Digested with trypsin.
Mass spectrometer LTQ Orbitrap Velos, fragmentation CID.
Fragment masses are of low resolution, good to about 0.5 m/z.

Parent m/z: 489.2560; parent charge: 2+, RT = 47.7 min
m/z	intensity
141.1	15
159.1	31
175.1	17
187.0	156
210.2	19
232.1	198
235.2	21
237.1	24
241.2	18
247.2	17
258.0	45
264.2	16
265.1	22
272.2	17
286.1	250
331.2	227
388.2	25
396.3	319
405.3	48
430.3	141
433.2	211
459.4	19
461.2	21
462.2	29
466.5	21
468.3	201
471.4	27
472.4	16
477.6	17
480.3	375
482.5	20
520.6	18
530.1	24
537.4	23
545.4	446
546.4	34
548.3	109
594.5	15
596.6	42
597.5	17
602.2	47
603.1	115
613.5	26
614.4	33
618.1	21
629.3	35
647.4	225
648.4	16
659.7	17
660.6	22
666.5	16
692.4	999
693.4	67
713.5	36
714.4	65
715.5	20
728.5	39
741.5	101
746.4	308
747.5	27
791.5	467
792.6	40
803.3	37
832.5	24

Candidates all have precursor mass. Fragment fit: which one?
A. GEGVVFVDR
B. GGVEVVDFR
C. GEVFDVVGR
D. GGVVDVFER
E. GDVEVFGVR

GEVFDVVGR, choice C. The number of matched b and y ions is 6 for A, 3 for B, 16 for C, 3 for D and 6 for E.

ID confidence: high
Ions assigned: 232.1 = y(2) | 331.2 = y(3) | 430.3 = y(4) | 545.4 = y(5) | 692.4 = y(6) | 791.5 = y(7) | 396.3 = y(7)^2 | 187.0 = b(2) | 286.1 = b(3) | 433.2 = b(4) | 548.3 = b(5) | 647.4 = b(6) | 746.4 = b(7) | 803.3 = b(8) | 629.3 = b(6)-H2O | 728.5 = b(7)-H2O | 159.1 = a(2) | 405.3 = a(4) | 480.3 = parent-H2O^2 | 546.4 = y(5) M+1 | 648.4 = b(6) M+1 | 693.4 = y(6) M+1 | 747.5 = b(7) M+1 | 792.6 = y(7) M+1